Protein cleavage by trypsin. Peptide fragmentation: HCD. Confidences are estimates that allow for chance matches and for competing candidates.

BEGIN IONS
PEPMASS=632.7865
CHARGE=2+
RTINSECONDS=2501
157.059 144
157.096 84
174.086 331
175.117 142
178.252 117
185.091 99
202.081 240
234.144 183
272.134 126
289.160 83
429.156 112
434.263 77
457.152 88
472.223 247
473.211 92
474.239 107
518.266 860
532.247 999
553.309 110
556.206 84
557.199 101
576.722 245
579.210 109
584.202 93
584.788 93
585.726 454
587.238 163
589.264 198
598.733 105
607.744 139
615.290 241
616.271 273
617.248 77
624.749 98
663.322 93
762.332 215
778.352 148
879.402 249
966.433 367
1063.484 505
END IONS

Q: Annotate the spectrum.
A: 234.144 (y2 +SK); 434.263 (y4 +SI); 663.322 (y6 +ND); 778.352 (y7 +D); 879.402 (y8 +T); 966.433 (y9 +S); 1063.484 (y10 +P); 532.247 (y10^2+); 202.081 (b2 +NS); 174.086 (a2)

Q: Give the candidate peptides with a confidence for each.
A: {"NSPSTDNDSISK": "high, 99%"}